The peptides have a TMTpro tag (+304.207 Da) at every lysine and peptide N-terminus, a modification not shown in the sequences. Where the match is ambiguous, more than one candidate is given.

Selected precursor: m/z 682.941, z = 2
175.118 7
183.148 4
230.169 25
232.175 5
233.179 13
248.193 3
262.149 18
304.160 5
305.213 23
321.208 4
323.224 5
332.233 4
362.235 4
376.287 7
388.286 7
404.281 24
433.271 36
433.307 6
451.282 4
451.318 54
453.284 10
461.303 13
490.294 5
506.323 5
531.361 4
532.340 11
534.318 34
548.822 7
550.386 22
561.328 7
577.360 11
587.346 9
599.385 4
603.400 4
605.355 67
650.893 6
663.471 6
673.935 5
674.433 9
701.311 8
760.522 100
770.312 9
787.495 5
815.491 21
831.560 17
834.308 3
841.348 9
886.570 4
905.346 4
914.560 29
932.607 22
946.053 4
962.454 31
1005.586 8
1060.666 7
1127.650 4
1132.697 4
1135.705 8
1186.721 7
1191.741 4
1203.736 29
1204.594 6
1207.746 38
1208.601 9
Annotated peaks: y1 at 451.318, y2 at 550.386, y3 at 663.471, y4 at 760.522, y5 at 831.560, y6 at 932.607, b1 at 433.271, b2 at 534.318, b3 at 605.355, b5 at 815.491, b6 at 914.560, y1-18 at 433.307, b3-18 at 587.346, a2 at 506.323, a3 at 577.360, a5 at 787.495, a6 at 886.570, precursor-18^2 at 673.935, tag ion at 305.213
Interpretation: QTAPLVK
Confidence: 0.99
PTMs: only the fixed ones
Calculated monoisotopic mass: 1363.8684 Da
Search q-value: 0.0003
Protein: Xin actin-binding repeat-containing protein 2 (Xirp2, Q4U4S6)
Residues: 2255-2261
Taxon: Mus musculus
Measured neutral mass: 1363.867 Da
Order not fixed by the main ion series: none

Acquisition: Sample species: Mus musculus. Sample conditions: strain: C57BL/6J; genotype: wild type; mixed in run: ages 6, 15, 24 and 30 months. Cleavage enzyme: trypsin. MS used: Orbitrap Fusion Lumos.